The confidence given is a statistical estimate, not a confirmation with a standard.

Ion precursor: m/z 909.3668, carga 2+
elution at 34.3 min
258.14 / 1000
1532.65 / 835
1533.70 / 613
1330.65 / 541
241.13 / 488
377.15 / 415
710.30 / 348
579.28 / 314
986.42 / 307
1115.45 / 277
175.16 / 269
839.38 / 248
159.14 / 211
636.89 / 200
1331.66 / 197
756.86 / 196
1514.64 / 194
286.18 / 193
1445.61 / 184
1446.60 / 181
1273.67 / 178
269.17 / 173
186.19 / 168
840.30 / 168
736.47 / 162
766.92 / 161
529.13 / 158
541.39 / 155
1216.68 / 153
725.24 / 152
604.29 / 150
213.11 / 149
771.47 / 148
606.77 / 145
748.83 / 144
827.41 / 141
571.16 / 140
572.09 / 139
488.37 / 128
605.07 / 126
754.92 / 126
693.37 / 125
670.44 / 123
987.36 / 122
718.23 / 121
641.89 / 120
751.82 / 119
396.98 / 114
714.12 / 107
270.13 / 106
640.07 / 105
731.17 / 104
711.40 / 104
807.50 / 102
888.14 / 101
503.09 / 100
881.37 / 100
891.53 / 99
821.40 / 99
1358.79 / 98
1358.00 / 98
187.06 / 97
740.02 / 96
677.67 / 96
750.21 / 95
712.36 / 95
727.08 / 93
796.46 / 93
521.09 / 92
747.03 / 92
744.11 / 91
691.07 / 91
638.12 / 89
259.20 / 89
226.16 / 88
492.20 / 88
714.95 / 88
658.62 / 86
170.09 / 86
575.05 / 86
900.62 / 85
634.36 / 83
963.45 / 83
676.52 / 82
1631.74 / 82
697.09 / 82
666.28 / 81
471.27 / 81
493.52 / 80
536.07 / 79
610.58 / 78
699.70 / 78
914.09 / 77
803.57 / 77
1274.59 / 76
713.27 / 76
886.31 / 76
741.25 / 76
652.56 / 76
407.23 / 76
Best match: WVSDGGTEFEMSDSDR (99%)
Modified residues: none; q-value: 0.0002; Source protein: Heat shock protein Hsp90 (Ccel_0492, B8I6I2); Protein's organism: Ruminiclostridium cellulolyticum; Measured neutral mass: 1816.719 Da; Residues the ladder does not order: G6-T7, S14-D15
Fragment annotation: y1 175.16, a2 258.14, b2 286.18, y3 377.15, b4 488.37, y4 492.20, y5 579.28, y6 710.30, y6 iso1 711.40, y14++ 766.92, y7 839.38, y7 iso1 840.30, precursor-H2O++ 900.62, y8 986.42, y8 iso1 987.36, y9 1115.45, y11 1273.67, y11 iso1 1274.59, y12 1330.65, y12 iso1 1331.66, y13 1445.61, y13 iso1 1446.60, y14-H2O 1514.64, y14 1532.65, y14 iso1 1533.70, y15 1631.74

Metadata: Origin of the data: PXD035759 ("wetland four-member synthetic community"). Proteins were cut into peptides with trypsin. Tandem mass spectra were obtained on LTQ Orbitrap Elite by means of HCD fragmentation. Fragment m/z values are accurate only to about 0.5.